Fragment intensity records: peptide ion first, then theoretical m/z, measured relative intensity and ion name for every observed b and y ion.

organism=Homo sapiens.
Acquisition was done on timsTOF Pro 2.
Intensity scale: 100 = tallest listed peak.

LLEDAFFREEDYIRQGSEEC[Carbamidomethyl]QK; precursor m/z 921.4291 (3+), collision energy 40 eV
  227.175 = 100.0 = b2
  275.171 = 51.8 = y2
  356.218 = 58.3 = b3
  471.245 = 42.3 = b4
  699.328 = 58.9 = y11²⁺
  821.362 = 39.9 = y13²⁺
  836.419 = 35.1 = b7
  837.341 = 67.9 = y7
  965.399 = 46.4 = y8
  1037.468 = 47.0 = y16²⁺
  1111.003 = 57.1 = y17²⁺
  1146.521 = 53.0 = y18²⁺
  1204.035 = 66.1 = y19²⁺
  1234.584 = 48.2 = y10
  1244.558 = 48.8 = b20²⁺
  1268.556 = 73.2 = y20²⁺
  1325.098 = 47.6 = y21²⁺

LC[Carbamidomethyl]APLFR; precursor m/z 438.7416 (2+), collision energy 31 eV
  274.122 = 11.6 = b2
  322.187 = 15.0 = y2
  345.159 = 5.4 = b3
  435.271 = 12.8 = y3
  442.212 = 6.5 = b4
  532.324 = 97.7 = y4
  603.361 = 62.3 = y5
  763.392 = 100.0 = y6

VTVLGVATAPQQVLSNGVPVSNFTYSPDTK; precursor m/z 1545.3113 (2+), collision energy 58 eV
  547.272 = 73.9 = y5
  640.403 = 91.3 = b7
  710.336 = 89.1 = y6
  812.488 = 100.0 = b9
  1355.648 = 53.3 = y12

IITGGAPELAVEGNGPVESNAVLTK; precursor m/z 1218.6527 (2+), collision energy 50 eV
  361.245 = 50.8 = y3
  460.313 = 72.0 = y4
  513.303 = 75.4 = b6
  610.356 = 50.8 = b7
  732.425 = 51.7 = y7
  739.398 = 41.5 = b8
  852.483 = 42.4 = b9
  861.468 = 93.2 = y8
  923.520 = 100.0 = b10
  1022.588 = 49.1 = b11
  1057.589 = 48.3 = y10
  1114.610 = 52.5 = y11
  1151.631 = 45.8 = b12
  1228.653 = 62.7 = y12
  1285.675 = 62.7 = y13
  1414.717 = 50.8 = y14
  1513.786 = 61.0 = y15

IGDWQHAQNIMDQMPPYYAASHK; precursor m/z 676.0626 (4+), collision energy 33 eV
  371.204 = 26.5 = y3
  468.732 = 29.9 = y8²⁺
  513.278 = 23.4 = y5
  517.259 = 100.0 = y9²⁺
  525.741 = 39.9 = b9²⁺
  582.283 = 34.7 = b10²⁺
  582.779 = 33.3 = y10²⁺
  600.278 = 24.4 = b5
  647.804 = 33.3 = b11²⁺
  676.341 = 37.5 = y6
  705.317 = 34.4 = b12²⁺
  769.346 = 42.6 = b13²⁺
  769.842 = 26.5 = y13²⁺
  808.374 = 38.1 = b7
  834.867 = 38.8 = b14²⁺
  839.405 = 7.6 = y7
  936.432 = 10.7 = b8
  936.457 = 23.0 = y8
  1033.510 = 67.3 = y9
  1050.475 = 23.7 = b9
  1051.483 = 15.5 = y18²⁺
  1163.559 = 34.7 = b10
  1294.600 = 17.9 = b11
  1407.636 = 22.3 = y12

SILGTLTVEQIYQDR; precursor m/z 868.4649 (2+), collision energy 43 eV
  290.146 = 22.6 = y2
  314.207 = 19.9 = b3
  418.204 = 21.5 = y3
  472.277 = 15.2 = b5
  581.268 = 100.0 = y4
  585.361 = 35.4 = b6
  686.408 = 33.0 = b7
  694.352 = 29.8 = y5
  822.410 = 34.3 = y6
  914.519 = 18.6 = b9
  951.453 = 18.1 = y7
  1042.578 = 21.0 = b10
  1050.521 = 17.3 = y8
  1151.569 = 50.8 = y9
  1155.662 = 9.3 = b11
  1264.653 = 13.3 = y10
  1422.722 = 6.4 = y12

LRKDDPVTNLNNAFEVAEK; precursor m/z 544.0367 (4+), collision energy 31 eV
  314.674 = 3.9 = b5²⁺
  347.193 = 46.9 = y3
  397.208 = 43.4 = y7²⁺
  446.261 = 41.7 = y4
  463.259 = 37.3 = b8²⁺
  513.314 = 50.0 = b4
  520.280 = 48.7 = b9²⁺
  575.304 = 25.9 = y5
  576.822 = 62.7 = b10²⁺
  628.341 = 35.5 = b5
  633.844 = 100.0 = b11²⁺
  690.865 = 56.2 = b12²⁺
  722.372 = 58.8 = y6
  725.394 = 25.9 = b6
  726.384 = 42.6 = b13²⁺
  793.409 = 34.6 = y7
  824.462 = 32.4 = b7
  830.912 = 3.9 = y15²⁺
  864.439 = 30.7 = b15²⁺
  888.426 = 37.3 = y16²⁺
  925.510 = 27.6 = b8
  1039.553 = 34.6 = b9
  1152.637 = 22.8 = b10

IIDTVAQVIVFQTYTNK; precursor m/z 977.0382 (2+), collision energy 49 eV
  443.250 = 100.0 = b4
  525.267 = 48.3 = y4
  542.318 = 42.2 = b5
  613.356 = 40.0 = b6
  626.314 = 48.9 = y5
  741.414 = 47.8 = b7
  754.373 = 20.0 = y6
  840.483 = 46.7 = b8
  901.441 = 33.3 = y7
  1000.510 = 28.3 = y8
  1052.635 = 18.9 = b10
  1113.594 = 39.5 = y9
  1212.662 = 33.9 = y10
  1340.721 = 26.7 = y11
  1411.758 = 25.6 = y12

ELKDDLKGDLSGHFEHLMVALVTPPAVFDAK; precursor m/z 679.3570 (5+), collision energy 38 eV
  218.150 = 22.9 = y2
  333.177 = 74.6 = y3
  374.205 = 73.1 = y7²⁺
  421.735 = 15.4 = b7²⁺
  422.732 = 100.0 = y8²⁺
  473.256 = 51.8 = y9²⁺
  480.245 = 60.2 = y4
  486.256 = 25.4 = b4
  507.759 = 33.8 = b9²⁺
  579.314 = 38.8 = y5
  579.332 = 26.9 = y11²⁺
  601.283 = 74.6 = b5
  636.328 = 56.2 = b12²⁺
  650.351 = 47.3 = y6
  714.367 = 34.3 = b6
  747.404 = 44.3 = y7
  778.391 = 48.3 = b14²⁺
  842.462 = 38.3 = b7
  842.912 = 62.2 = b15²⁺
  844.456 = 82.1 = y8
  911.442 = 56.2 = b16²⁺
  945.504 = 36.8 = y9
  967.984 = 37.3 = b17²⁺
  1014.510 = 25.4 = b9
  1033.504 = 45.8 = b18²⁺
  1083.038 = 47.8 = b19²⁺
  1118.557 = 52.7 = b20²⁺
  1127.594 = 30.3 = b10
  1175.099 = 46.3 = b21²⁺
  1228.694 = 11.9 = y12
  1271.648 = 21.9 = b12
  1684.818 = 4.5 = b15